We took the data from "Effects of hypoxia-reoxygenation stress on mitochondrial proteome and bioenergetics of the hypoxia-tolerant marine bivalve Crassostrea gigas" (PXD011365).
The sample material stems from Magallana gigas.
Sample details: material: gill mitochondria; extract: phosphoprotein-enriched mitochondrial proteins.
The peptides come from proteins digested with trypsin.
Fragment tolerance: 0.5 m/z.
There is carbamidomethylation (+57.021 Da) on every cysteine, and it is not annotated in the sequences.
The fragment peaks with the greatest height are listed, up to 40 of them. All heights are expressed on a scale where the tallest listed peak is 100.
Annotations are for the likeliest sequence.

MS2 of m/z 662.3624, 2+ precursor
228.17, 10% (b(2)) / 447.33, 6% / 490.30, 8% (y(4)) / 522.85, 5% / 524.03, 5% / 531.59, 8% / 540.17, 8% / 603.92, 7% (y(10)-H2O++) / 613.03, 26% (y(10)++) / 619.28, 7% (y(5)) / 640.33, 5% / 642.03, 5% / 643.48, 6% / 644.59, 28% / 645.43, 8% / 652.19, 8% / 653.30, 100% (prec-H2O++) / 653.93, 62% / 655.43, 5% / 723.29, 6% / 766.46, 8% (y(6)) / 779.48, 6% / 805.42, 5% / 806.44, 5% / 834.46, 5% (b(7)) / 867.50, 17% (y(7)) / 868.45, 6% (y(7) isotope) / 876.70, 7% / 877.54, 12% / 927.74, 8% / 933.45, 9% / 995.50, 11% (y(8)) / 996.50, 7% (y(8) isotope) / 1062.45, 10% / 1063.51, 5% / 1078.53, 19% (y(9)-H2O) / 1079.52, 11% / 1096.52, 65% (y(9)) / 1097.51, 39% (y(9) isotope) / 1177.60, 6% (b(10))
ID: VKTQTFEETIK
Certainty: firm, 99%
PTMs: none
Monoisotopic mass: 1322.7082 Da
Matched intensity: 58%
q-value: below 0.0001
Observed mass: 1322.710 Da
Order not fixed by the main ion series: E8-I10